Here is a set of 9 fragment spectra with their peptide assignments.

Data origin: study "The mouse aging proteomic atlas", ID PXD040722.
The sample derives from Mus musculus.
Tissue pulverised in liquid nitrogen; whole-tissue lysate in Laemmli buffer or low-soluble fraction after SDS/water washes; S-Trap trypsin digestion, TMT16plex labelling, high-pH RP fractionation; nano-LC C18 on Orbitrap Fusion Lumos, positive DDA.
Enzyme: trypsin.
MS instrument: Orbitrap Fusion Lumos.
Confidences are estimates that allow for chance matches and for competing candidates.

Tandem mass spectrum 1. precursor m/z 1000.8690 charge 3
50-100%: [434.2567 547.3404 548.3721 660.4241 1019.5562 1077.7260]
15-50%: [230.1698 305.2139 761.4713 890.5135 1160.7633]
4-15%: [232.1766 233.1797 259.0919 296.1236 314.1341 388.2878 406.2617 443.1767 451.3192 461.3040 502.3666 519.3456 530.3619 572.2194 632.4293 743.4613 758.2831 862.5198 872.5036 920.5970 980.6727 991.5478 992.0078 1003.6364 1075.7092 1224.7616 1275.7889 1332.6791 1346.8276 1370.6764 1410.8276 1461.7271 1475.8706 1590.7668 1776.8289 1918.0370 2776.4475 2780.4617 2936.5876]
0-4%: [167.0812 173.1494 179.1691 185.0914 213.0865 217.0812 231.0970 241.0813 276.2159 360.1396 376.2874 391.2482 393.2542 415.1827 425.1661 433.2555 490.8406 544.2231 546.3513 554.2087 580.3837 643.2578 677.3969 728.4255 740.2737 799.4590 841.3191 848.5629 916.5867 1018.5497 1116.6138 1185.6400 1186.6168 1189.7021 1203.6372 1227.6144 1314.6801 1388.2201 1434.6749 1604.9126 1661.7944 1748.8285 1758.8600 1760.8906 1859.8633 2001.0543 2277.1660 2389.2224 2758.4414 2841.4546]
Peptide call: (+304.21)-EIITEEPSEEEADM(+15.99)PK(+304.21)PK(+304.21)
Conf.: 0.99
Modified residues: a TMTpro tag on the N-terminus, oxidation on M14, a TMTpro tag on K16 and a TMTpro tag on K18
Molecular formula: C112[13C]21H217N23[15N]6O45S
From protein: Nucleolar RNA helicase 2 (Ddx21, Q9JIK5)
Explained peaks: 167.0812 -> PS-H2O internal, 185.0914 -> PS internal, 213.0865 -> TE-H2O internal, 217.0812 -> SE internal, 231.0970 -> TE internal, 241.0813 -> EE-H2O internal, 259.0919 -> EE internal, 296.1236 -> EPS-H2O internal, 305.2139 -> cleaved tag, 314.1341 -> EPS internal, 360.1396 -> TEE internal, 406.2617 -> a1, 434.2567 -> b1, 443.1767 -> EEPS internal, 451.3192 -> y1, 490.8406 -> y3^2+, 519.3456 -> a2, 530.3619 -> y2-H2O, 547.3404 -> b2, 548.3721 -> y2, 572.2194 -> PSEEE internal, 632.4293 -> a3, 643.2578 -> PSEEEA internal, 660.4241 -> b3, 677.3969 -> M(+15.99)PK(+304.21) internal, 743.4613 -> b4-H2O, 761.4713 -> b4, 862.5198 -> a5, 872.5036 -> b5-H2O, 890.5135 -> b5, 980.6727 -> y3, 1019.5562 -> b6, 1077.7260 -> y4, 1116.6138 -> b7, 1160.7633 -> y5-CH4SO, 1185.6400 -> b8-H2O, 1203.6372 -> b8, 1224.7616 -> y5, 1275.7889 -> y6-CH4SO, 1314.6801 -> b9-H2O, 1332.6791 -> b9, 1346.8276 -> y7-CH4SO, 1410.8276 -> y7, 1461.7271 -> b10, 1475.8706 -> y8-CH4SO, 1590.7668 -> b11, 1604.9126 -> y9-CH4SO, 1661.7944 -> b12, 1748.8285 -> a13, 1776.8289 -> b13, 1859.8633 -> b14-CH4SO, 1918.0370 -> y12-CH4SO, 2277.1660 -> y15-CH4SO, 2389.2224 -> b16-CH4SO

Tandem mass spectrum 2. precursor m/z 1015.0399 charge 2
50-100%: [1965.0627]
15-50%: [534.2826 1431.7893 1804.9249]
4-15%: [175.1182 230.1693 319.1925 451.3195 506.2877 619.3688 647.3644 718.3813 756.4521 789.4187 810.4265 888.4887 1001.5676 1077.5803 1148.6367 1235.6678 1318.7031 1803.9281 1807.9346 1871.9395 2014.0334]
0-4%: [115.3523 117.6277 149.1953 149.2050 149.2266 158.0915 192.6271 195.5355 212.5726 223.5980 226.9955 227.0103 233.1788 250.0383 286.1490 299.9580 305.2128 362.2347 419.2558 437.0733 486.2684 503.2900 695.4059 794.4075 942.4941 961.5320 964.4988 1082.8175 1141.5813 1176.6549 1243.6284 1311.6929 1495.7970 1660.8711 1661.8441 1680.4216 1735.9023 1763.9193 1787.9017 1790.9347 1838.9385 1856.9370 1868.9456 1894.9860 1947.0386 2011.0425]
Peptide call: (+304.21)-GGDLM(+15.99)SFLVASQTVQR
Conf.: 0.99
Modified residues: a TMTpro tag on the N-terminus and oxidation on M5
Molecular formula: C81[13C]7H146N22[15N]2O28S
From protein: Mitochondrial potassium channel ATP-binding subunit (Abcb8, Q9CXJ4)
Explained peaks: 158.0915 -> y1-NH3, 175.1182 -> y1, 286.1490 -> y2-NH3, 305.2128 -> cleaved tag, 362.2347 -> b1, 419.2558 -> b2, 486.2684 -> y4-NH3, 503.2900 -> y4, 506.2877 -> a3, 534.2826 -> b3, 619.3688 -> a4, 647.3644 -> b4, 718.3813 -> y6, 789.4187 -> y7, 794.4075 -> b5, 888.4887 -> y8, 964.4988 -> b7-CH4SO, 1001.5676 -> y9, 1077.5803 -> b8-CH4SO, 1141.5813 -> b8, 1148.6367 -> y10, 1176.6549 -> b9-CH4SO, 1235.6678 -> y11, 1311.6929 -> b10, 1318.7031 -> y12-CH4SO, 1431.7893 -> y13-CH4SO, 1495.7970 -> y13

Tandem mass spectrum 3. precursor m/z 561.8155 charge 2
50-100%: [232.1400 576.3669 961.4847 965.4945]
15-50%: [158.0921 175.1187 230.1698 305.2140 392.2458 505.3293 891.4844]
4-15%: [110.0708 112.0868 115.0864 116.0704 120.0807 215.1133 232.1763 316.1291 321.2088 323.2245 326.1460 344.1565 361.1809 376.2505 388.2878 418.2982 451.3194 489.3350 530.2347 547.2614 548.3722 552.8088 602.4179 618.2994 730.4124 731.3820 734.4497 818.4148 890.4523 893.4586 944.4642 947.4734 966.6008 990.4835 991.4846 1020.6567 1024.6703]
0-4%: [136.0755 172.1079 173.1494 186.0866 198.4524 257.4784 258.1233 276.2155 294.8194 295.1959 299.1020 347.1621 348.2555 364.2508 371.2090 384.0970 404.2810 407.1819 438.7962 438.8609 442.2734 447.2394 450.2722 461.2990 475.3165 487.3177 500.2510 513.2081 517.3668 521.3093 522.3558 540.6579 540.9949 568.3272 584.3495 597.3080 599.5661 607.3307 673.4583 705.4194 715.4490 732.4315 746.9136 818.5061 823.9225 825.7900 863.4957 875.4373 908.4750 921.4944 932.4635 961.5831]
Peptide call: (+304.21)-SLAWEGR
Conf.: 0.95
Modified residues: a TMTpro tag on the N-terminus
Molecular formula: C44[13C]7H80N12[15N]2O14
From protein: Quinone oxidoreductase-like protein 2 (Cryzl2, Q3UNZ8)
Explained peaks: 112.0868 -> immonium R-NH3, 158.0921 -> y1-NH3, 175.1187 -> y1, 215.1133 -> y2-NH3, 232.1400 -> y2, 305.2140 -> cleaved tag, 344.1565 -> y3-NH3, 361.1809 -> y3, 364.2508 -> a1, 371.2090 -> LAW internal, 392.2458 -> b1, 487.3177 -> b2-H2O, 500.2510 -> LAWE internal, 505.3293 -> b2, 530.2347 -> y4-NH3, 547.2614 -> y4, 548.3722 -> a3, 552.8088 -> precursor-H2O^2+, 576.3669 -> b3, 618.2994 -> y5, 731.3820 -> y6, 863.4957 -> a5, 891.4844 -> b5

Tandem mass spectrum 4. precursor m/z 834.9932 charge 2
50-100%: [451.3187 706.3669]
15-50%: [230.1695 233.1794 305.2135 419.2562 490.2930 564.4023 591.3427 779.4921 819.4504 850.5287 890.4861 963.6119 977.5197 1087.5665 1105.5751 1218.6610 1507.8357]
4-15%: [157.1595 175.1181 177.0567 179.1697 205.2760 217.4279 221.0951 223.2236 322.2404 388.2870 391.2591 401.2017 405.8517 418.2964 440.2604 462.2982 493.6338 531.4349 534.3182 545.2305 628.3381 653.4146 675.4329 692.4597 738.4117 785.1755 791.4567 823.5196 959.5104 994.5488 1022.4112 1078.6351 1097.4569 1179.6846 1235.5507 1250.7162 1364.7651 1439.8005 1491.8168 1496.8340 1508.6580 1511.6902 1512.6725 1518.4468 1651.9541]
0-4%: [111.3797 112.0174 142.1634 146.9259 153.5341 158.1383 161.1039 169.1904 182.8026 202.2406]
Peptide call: (+304.21)-NATDIASQIK(+304.21)
Conf.: 0.99
Modified residues: a TMTpro tag on the N-terminus and a TMTpro tag on K10
Molecular formula: C60[13C]14H127N15[15N]4O23
Explained peaks: 305.2135 -> cleaved tag, 391.2591 -> a1, 401.2017 -> ATDI internal, 419.2562 -> b1, 451.3187 -> y1, 462.2982 -> a2, 490.2930 -> b2, 564.4023 -> y2, 591.3427 -> b3, 675.4329 -> y3-NH3, 692.4597 -> y3, 706.3669 -> b4, 779.4921 -> y4, 791.4567 -> a5, 819.4504 -> b5, 850.5287 -> y5, 890.4861 -> b6, 959.5104 -> b7-H2O, 963.6119 -> y6, 977.5197 -> b7, 1078.6351 -> y7, 1087.5665 -> b8-H2O, 1105.5751 -> b8, 1179.6846 -> y8, 1218.6610 -> b9, 1250.7162 -> y9

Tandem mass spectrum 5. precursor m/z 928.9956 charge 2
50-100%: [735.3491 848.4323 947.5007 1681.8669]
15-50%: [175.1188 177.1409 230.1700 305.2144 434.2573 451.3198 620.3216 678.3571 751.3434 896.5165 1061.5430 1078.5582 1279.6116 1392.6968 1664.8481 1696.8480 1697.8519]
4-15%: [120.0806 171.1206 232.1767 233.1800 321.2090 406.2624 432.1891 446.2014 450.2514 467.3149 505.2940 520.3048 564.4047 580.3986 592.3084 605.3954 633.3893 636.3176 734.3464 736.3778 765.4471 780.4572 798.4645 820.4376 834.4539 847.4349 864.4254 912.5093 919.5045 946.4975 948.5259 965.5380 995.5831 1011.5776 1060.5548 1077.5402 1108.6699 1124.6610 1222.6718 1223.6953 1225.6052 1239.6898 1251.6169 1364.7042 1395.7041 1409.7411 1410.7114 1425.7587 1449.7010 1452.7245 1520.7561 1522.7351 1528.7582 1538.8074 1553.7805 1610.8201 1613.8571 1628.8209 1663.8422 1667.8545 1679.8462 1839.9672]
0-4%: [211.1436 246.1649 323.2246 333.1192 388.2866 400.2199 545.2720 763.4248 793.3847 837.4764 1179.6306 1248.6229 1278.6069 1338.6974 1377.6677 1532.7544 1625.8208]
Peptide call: (+304.21)-TGGLFGQVDNFLER
Conf.: 0.90
Modified residues: a TMTpro tag on the N-terminus
Molecular formula: C77[13C]7H130N20[15N]2O25
From protein: Voltage-dependent L-type calcium channel subunit alpha-1S (Cacna1s, Q02789)
Explained peaks: 120.0806 -> immonium F, 175.1188 -> y1, 305.2144 -> cleaved tag, 400.2199 -> y3-NH3, 406.2624 -> b1, 520.3048 -> b3, 605.3954 -> a4, 633.3893 -> b4, 678.3571 -> y5, 780.4572 -> b5, 793.3847 -> y6, 837.4764 -> b6, 965.5380 -> b7, 1077.5402 -> y9, 1179.6306 -> b9, 1377.6677 -> y12-NH3, 1664.8481 -> b13-H2O

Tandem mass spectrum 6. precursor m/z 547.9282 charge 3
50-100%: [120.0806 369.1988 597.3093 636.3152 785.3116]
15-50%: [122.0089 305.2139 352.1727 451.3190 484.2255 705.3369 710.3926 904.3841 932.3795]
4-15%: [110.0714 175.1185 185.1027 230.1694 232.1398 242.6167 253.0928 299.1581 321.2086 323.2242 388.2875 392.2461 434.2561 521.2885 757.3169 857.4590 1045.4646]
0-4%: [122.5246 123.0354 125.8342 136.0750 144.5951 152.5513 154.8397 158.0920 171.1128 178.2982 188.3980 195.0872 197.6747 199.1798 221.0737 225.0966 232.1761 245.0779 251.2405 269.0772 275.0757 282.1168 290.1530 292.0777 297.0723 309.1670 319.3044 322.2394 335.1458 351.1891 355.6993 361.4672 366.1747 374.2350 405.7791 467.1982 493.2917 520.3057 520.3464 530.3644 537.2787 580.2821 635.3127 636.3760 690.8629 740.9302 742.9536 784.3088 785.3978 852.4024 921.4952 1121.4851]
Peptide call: [+304.2071]-SEDC[+45.9877]FILDHGR
Conf.: 0.90
From protein: Gelsolin (Gsn, P13020)
Explained peaks: 110.0714 -> immonium H, 120.0806 -> immonium F, 158.0920 -> y1-NH3, 175.1185 -> y1, 185.1027 -> y3^2+, 195.0872 -> HG internal, 225.0966 -> DH-CO internal, 232.1398 -> y2, 242.6167 -> y4^2+, 245.0779 -> ED internal, 253.0928 -> DH internal, 269.0772 -> C[+45.9877]F-CO internal, 290.1530 -> y5-H2O^2+, 297.0723 -> C[+45.9877]F internal, 299.1581 -> y5^2+, 305.2139 -> cleaved tag, 351.1891 -> y3-H2O, 352.1727 -> y3-NH3, 355.6993 -> y6^2+, 366.1747 -> LDH internal, 369.1988 -> y3, 392.2461 -> b1, 467.1982 -> y4-NH3, 484.2255 -> y4, 493.2917 -> a2, 521.2885 -> b2, 580.2821 -> y5-NH3, 597.3093 -> y5, 636.3152 -> b3, 710.3926 -> y6, 757.3169 -> a4, 785.3116 -> b4, 857.4590 -> y7, 904.3841 -> a5, 932.3795 -> b5, 1045.4646 -> b6, 1121.4851 -> y9

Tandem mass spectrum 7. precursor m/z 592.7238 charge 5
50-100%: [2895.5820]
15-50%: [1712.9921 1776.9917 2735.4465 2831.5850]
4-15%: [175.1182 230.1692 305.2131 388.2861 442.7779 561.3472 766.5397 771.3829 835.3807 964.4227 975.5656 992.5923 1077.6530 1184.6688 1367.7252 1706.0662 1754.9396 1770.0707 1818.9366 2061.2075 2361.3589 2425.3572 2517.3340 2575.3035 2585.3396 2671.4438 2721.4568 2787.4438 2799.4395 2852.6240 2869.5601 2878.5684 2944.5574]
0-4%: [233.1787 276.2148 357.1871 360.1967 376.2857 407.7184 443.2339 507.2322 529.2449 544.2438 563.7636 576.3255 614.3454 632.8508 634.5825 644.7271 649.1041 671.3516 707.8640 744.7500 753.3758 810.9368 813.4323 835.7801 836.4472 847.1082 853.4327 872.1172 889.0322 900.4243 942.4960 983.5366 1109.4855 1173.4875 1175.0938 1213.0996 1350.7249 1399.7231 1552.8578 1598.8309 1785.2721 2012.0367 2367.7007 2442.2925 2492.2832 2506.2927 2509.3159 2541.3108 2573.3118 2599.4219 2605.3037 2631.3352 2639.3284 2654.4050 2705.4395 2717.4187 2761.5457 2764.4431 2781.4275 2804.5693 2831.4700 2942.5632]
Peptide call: (+304.21)-M(+15.99)K(+304.21)QEPVK(+304.21)PEEGRDM(+15.99)ANR
Conf.: 0.90
Modified residues: a TMTpro tag on the N-terminus, oxidation on M1, a TMTpro tag on K2, a TMTpro tag on K7 and oxidation on M14
Molecular formula: C106[13C]21H214N30[15N]6O39S2
From protein: Transforming protein RhoA (Rhoa, Q9QUI0)
Explained peaks: 175.1182 -> y1, 305.2131 -> cleaved tag, 360.1967 -> y3, 442.7779 -> b2^2+, 443.2339 -> y4-CH4SO, 507.2322 -> y4, 771.3829 -> y7-CH4SO, 835.3807 -> y7, 900.4243 -> y8-CH4SO, 964.4227 -> y8, 1077.6530 -> b4-CH4SO, 1173.4875 -> y10-NH3, 1706.0662 -> b7-CH4SO, 1754.9396 -> y13-CH4SO, 1770.0707 -> b7, 1818.9366 -> y13, 2012.0367 -> y15-CH4SO, 2061.2075 -> b10-CH4SO, 2654.4050 -> b15-NH3, 2671.4438 -> b15, 2721.4568 -> b16-CH4SO

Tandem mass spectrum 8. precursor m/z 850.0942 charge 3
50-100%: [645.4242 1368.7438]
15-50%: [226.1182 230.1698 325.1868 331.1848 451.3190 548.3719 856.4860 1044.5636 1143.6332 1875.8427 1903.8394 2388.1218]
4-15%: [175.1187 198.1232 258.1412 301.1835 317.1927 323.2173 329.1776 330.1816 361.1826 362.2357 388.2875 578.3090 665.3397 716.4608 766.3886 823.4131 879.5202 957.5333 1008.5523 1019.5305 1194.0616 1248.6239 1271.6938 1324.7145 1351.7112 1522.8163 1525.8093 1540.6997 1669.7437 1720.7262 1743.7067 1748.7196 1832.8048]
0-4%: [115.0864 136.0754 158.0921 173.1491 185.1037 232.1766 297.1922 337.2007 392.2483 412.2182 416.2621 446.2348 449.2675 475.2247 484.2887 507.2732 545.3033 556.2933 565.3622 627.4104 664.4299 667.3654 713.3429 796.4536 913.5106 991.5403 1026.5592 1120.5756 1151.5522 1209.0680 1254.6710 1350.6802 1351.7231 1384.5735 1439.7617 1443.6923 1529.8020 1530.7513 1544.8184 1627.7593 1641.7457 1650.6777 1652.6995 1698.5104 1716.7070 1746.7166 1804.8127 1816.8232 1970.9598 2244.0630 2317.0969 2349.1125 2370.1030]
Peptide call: [+304.2071]-GSESTGPVTC[+45.9877]RDEYAPPK[+304.2071]
Conf.: 0.90
From protein: Titin (Ttn, A2ASS6)
Explained peaks: 136.0754 -> immonium Y, 323.2173 -> y3^2+, 362.2357 -> b1, 449.2675 -> b2, 451.3190 -> y1, 548.3719 -> y2, 578.3090 -> b3, 627.4104 -> y3-H2O, 645.4242 -> y3, 665.3397 -> b4, 713.3429 -> b11^2+, 716.4608 -> y4, 766.3886 -> b5, 823.4131 -> b6, 879.5202 -> y5, 991.5403 -> y6-NH3, 1019.5305 -> b8, 1120.5756 -> b9, 1540.6997 -> b12, 1641.7457 -> a13, 1669.7437 -> b13, 1804.8127 -> a14, 1832.8048 -> b14, 1875.8427 -> a15, 1903.8394 -> b15, 1970.9598 -> y15

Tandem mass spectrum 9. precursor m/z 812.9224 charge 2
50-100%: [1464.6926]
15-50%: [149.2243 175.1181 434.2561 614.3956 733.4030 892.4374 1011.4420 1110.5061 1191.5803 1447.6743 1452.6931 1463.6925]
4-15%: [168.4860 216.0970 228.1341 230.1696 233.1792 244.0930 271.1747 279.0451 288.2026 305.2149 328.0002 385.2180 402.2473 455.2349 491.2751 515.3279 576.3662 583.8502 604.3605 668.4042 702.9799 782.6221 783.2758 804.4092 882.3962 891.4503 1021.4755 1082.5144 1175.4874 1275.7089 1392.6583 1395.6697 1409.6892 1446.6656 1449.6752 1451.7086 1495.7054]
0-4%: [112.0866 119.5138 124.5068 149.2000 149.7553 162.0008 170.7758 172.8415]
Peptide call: [+304.2071]-EGIEC[+45.9877]EVINLR
Conf.: 0.90
From protein: Pyruvate dehydrogenase E1 component subunit beta, mitochondrial (Pdhb, Q9D051)
Explained peaks: 112.0866 -> immonium R-NH3, 175.1181 -> y1, 228.1341 -> IN internal, 271.1747 -> y2-NH3, 279.0451 -> EC[+45.9877] internal, 288.2026 -> y2, 305.2149 -> cleaved tag, 385.2180 -> y3-NH3, 402.2473 -> y3, 434.2561 -> b1, 491.2751 -> b2, 515.3279 -> y4, 576.3662 -> a3, 604.3605 -> b3, 614.3956 -> y5, 733.4030 -> b4, 804.4092 -> precursor-NH3^2+, 882.3962 -> b5, 892.4374 -> y7, 1011.4420 -> b6, 1021.4755 -> y8, 1082.5144 -> a7, 1110.5061 -> b7, 1191.5803 -> y10